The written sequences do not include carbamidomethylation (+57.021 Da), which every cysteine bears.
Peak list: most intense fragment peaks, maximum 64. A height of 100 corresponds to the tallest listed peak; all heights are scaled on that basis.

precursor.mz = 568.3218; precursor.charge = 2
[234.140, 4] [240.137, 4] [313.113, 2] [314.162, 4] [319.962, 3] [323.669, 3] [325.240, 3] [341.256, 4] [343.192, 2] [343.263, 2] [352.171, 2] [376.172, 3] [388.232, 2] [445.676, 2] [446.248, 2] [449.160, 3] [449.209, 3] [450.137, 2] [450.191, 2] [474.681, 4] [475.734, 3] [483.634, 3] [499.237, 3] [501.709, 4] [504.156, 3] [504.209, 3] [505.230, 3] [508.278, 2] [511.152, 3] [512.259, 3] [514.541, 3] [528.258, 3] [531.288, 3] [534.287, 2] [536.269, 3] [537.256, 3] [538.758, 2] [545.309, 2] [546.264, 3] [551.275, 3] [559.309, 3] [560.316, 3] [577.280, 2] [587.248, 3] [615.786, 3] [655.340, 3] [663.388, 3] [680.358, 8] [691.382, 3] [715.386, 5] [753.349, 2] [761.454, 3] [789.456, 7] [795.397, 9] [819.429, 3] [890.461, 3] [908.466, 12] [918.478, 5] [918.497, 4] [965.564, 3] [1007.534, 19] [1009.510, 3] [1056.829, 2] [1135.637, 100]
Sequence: KVIDSFVEKA
P(correct): 99%
Not ruled out: nothing close
PTMs: none | Chemical formula: C52H86N12O16 | Monoisotopic mass: 1134.6285 Da | Precursor mass error: +0.5 ppm | Bond coverage: 6 of 9 | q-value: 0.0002 | Protein match: DNA 3'-5' helicase (uvrD, A0A0H3C7U0) | Protein's organism: Caulobacter vibrioides | Precursor neutral mass: 1134.629 Da
Ion assignments:
680.36	y6
795.40	y7
908.47	y8
1007.53	y9
341.26	b3
789.46	b7
918.50	b8
890.46	y8-H2O
761.45	a7
559.31	precursor-H2O^2+
1135.64	precursor

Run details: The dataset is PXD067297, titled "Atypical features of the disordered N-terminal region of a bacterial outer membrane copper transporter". This sample is of Caulobacter vibrioides NA1000 origin. The sample: strain: NA1000; medium: PYE. Digested with trypsin. Measured on timsTOF Pro.